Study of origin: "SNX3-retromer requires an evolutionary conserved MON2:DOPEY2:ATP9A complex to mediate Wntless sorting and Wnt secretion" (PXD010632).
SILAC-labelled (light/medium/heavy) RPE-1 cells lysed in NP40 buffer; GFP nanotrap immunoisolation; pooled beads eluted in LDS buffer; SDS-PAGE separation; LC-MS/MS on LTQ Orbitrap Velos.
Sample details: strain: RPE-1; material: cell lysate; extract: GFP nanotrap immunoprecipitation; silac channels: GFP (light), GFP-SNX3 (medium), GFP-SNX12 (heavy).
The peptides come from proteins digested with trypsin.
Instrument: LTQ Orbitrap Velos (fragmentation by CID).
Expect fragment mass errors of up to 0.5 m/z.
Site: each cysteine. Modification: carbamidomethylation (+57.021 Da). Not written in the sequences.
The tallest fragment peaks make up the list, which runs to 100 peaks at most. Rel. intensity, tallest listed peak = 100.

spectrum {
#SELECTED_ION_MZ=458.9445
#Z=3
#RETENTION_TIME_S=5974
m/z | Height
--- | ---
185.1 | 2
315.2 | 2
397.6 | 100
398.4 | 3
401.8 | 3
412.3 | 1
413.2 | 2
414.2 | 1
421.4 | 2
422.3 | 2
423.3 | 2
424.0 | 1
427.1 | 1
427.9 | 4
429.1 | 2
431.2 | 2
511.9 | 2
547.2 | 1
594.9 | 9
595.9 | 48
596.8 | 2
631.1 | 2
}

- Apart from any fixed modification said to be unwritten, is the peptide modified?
  Modified: yes (a heavy SILAC label on R12).

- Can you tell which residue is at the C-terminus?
  R = arginine.

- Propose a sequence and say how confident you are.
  {"IAPAVVHIELFR(+10)": 0.99}

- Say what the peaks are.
  315.2: y2-NH3; 397.6: y10+++; 413.2: y6++; 511.9: y8++; 595.9: y10++ or b11++

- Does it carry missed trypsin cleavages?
  None.

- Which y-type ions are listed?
  y6, y8 and y10.